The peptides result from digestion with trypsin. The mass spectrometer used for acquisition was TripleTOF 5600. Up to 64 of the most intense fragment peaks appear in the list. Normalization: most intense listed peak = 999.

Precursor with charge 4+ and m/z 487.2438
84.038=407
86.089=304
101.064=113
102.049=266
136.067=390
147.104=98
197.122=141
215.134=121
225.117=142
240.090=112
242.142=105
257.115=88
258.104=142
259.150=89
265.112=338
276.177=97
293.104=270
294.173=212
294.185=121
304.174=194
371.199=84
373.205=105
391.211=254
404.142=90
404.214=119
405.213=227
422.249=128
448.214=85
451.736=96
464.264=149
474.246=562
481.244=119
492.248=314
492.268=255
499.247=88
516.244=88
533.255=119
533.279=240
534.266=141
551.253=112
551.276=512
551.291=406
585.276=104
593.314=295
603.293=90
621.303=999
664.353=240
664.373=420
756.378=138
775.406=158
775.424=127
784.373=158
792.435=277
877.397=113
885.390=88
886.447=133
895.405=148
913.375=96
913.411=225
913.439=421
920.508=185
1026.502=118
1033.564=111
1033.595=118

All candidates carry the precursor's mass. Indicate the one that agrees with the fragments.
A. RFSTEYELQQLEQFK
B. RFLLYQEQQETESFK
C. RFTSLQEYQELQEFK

Candidate A. Series b and y, matched ions: 12 for A, 2 for B and 5 for C.

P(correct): 99%
Peaks accounted for: 276.177 [a2], 294.185 [y2], 304.174 [b2], 373.205 [b3-H2O], 391.211 [b3], 405.213 [y3-NH3], 422.249 [y3], 451.736 [y7-H2O(2+)], 464.264 [a4], 474.246 [b4-H2O], 492.248 [b4], 533.279 [y4-H2O], 534.266 [y4-NH3], 551.276 [y4], 603.293 [b5-H2O], 621.303 [b5], 664.373 [y5], 775.406 [y6-NH3], 784.373 [b6], 792.435 [y6], 886.447 [y14-H2O(2+)], 895.405 [b7-H2O], 913.411 [b7], 1026.502 [b8], 1033.564 [y8]